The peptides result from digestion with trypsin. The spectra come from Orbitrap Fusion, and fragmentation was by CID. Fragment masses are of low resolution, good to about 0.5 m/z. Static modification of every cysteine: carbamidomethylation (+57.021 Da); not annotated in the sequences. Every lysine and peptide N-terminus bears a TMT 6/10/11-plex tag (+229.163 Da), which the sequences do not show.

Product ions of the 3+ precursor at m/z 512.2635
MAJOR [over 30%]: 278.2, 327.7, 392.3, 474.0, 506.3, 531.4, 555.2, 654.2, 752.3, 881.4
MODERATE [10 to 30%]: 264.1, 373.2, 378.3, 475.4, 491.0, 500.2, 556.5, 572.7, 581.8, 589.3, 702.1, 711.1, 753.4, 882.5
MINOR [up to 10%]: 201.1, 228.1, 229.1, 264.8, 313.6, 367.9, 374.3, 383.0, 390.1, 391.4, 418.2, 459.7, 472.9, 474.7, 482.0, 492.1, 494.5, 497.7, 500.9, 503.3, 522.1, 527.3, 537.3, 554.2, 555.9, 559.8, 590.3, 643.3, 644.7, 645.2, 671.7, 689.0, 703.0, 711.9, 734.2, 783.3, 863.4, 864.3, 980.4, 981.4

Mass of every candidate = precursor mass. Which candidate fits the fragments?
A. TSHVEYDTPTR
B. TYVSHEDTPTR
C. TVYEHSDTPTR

Candidate A, TSHVEYDTPTR. Totals of matched b and y ions: 16 for A, 6 for B and 5 for C.

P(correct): 0.99
Marked peaks:
- 278.2: b3++
- 327.7: b4++
- 373.2: y3
- 374.3: y3 13C
- 390.1: a2
- 392.3: b5++
- 418.2: b2
- 474.0: b6++
- 491.0: y8++
- 506.3: prec-H2O+++
- 527.3: a3
- 531.4: b7++
- 537.3: b3-H2O
- 555.2: b3
- 572.7: b8-H2O++
- 581.8: b8++
- 589.3: y5
- 590.3: y5 13C
- 654.2: b4
- 752.3: y6
- 753.4: y6 13C
- 783.3: b5
- 863.4: y7-H2O
- 881.4: y7
- 882.5: y7 13C
- 980.4: y8
- 981.4: y8 13C